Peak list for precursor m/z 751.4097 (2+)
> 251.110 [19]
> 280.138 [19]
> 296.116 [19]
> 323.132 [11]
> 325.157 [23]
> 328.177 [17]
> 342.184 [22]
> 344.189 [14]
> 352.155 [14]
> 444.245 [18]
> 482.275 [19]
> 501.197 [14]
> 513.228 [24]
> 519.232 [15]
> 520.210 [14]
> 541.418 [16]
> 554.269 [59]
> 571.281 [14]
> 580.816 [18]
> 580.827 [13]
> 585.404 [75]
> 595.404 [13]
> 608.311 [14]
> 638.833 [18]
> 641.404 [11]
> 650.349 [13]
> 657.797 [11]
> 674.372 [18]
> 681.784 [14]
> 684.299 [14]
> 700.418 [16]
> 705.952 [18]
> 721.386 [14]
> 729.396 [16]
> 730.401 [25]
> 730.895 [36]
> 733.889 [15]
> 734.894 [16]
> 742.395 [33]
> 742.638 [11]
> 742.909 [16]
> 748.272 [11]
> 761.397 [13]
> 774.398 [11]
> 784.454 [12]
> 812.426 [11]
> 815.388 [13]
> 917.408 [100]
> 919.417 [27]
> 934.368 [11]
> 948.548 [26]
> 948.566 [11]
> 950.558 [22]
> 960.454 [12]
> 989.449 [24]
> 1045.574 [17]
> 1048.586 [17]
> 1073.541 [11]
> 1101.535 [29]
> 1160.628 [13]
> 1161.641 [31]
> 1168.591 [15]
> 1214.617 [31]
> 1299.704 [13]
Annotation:
585.404,y5
948.548,y8
1160.628,y10
580.816,y10(2+)
342.184,b3
554.269,b5
917.408,b8
1101.535,b10
1214.617,b11
784.454,y7-17
1045.574,y9-18
1299.704,y11-17
650.349,y11-17(2+)
325.157,b3-17
684.299,b6-17
1073.541,a10
742.395,precursor-18(2+)
742.909,precursor-17(2+)
Proposed peptide: GQRPDFTDAIILR
Estimated probability: 0.90
PTMs: none
Precursor error: -0.0 ppm
Species: Homo sapiens
Observed mass: 1500.805 Da
Order not shown by the fragments: G1-R3, P4-D5, F6-D8, A9-I10, L12-R13

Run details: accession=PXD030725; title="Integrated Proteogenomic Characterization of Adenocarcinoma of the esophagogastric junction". Sample: Homo sapiens. The sample: material: esophagogastric junction tissue. Protein cleavage by trypsin. The mass spectrometer was autoflex.